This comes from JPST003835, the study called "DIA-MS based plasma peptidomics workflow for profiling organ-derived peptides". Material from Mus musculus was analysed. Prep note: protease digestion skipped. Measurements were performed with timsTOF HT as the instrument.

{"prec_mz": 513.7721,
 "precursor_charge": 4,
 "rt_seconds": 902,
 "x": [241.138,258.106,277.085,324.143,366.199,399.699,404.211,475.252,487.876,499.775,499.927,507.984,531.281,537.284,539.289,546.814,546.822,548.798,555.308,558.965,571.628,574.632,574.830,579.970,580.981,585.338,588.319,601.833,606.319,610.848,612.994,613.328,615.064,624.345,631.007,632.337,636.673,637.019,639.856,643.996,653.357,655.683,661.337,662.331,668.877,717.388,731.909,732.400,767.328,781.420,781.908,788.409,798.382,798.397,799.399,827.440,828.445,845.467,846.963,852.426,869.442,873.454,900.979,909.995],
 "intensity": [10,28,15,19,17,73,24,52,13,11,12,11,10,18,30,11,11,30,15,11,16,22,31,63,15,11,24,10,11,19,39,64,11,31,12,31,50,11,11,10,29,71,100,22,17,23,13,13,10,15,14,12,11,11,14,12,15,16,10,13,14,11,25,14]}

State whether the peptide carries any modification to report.
No modification to report.

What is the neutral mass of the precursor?
That works out to 2051.059 Da: (m/z − 1.00728) × 4.

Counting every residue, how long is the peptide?
18 residues in total.

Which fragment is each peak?
  258.106 y2-H2O
  324.143 int. HW
  366.199 y9+++
  399.699 y6++
  404.211 y3
  475.252 y4
  537.284 y13+++
  539.289 b6-NH3
  548.798 y9++
  579.970 y14+++
  606.319 y10++
  612.994 y15+++
  613.328 y15+++ iso1
  636.673 y16+++
  655.683 y17+++
  661.337 y5
  662.331 y11-NH3++
  798.382 y6
  869.442 y14++
  909.995 y15-H2O++

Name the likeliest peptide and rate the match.
SGAVQLREDGKIHWAKEQ
Posterior probability: 0.99

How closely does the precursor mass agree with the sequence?
Calculated m/z: 513.7710; error: +2.2 ppm.

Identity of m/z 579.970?
Identity of m/z 579.970: y14+++ - the last 14 residues (QLREDGKIHWAKEQ), charge 3+.